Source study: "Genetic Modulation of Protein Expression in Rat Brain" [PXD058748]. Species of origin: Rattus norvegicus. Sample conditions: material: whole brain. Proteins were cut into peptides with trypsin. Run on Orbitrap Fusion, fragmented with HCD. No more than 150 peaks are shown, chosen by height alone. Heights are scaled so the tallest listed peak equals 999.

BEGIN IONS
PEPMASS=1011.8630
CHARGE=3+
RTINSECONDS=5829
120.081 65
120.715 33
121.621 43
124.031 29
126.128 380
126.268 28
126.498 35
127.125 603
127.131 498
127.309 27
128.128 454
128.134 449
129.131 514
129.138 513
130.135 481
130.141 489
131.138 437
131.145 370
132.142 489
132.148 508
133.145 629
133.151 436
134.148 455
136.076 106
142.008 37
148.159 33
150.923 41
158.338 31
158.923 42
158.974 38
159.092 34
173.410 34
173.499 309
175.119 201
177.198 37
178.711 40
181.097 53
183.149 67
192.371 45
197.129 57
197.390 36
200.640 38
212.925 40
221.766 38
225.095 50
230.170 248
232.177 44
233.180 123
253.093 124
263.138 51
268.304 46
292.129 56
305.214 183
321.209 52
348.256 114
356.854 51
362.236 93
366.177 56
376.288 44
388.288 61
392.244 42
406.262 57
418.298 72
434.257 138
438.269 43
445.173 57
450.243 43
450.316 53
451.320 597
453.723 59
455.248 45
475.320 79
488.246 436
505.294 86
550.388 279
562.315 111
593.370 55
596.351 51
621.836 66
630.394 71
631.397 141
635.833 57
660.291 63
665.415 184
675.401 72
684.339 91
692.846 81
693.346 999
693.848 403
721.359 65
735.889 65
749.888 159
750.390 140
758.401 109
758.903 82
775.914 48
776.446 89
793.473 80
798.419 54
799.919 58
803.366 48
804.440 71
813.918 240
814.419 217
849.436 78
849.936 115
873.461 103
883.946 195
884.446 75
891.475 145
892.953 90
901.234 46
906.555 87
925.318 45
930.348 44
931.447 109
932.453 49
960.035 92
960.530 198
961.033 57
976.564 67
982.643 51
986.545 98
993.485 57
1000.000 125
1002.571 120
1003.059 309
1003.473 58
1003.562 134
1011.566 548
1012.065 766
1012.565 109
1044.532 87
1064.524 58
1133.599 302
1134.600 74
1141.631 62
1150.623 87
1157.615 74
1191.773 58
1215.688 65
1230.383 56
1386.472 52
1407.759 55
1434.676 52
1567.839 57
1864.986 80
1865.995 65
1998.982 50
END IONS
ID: [+304.2071]-EQIESLEHDLQASVDELQDVK[+304.2071]
Conf.: high
Modifications: a TMTpro tag on the N-terminus and a TMTpro tag on K21 | Formula: C118[13C]14H215N29[15N]4O47 | Error: -4.2 ppm | Order not shown by the fragments: L6-E7
What each peak is:
b9²⁺ 693.346
tag reporter 133.145
tag reporter 127.125
y1 451.320
tag reporter 129.131
tag reporter 129.138
tag reporter 132.148
tag reporter 127.131
tag reporter 130.141
tag reporter 132.142
tag reporter 130.135
tag reporter 134.148
tag reporter 128.128
tag reporter 128.134
tag reporter 131.138
tag reporter 133.151
b9²⁺ 13C 693.848
tag reporter 126.128
tag reporter 131.145
b7 1133.599
y2 550.388
b11²⁺ 813.918
b11²⁺ 13C 814.419
b13-H2O²⁺ 883.946
y3 665.415
tag ion 305.214
b10²⁺ 749.888
b5 891.475
b10²⁺ 13C 750.390
b1 434.257
b15²⁺ 1000.000
int(HD) 253.093
b12²⁺ 13C 849.936
b2 562.315
b5-H2O 873.461
b6-H2O 986.545
b9-H2O²⁺ 684.339
b13²⁺ 892.953
y4-NH3 776.446
y7 1150.623
y5 906.555
y4 793.473
b12²⁺ 849.436
b13-H2O²⁺ 13C 884.446
b7 13C 1134.600
b3 675.401
b4 804.440
b16²⁺ 1064.524
b8²⁺ 635.833
a1 406.262
int(HDL) 366.177
y10 1407.759
b15 1998.982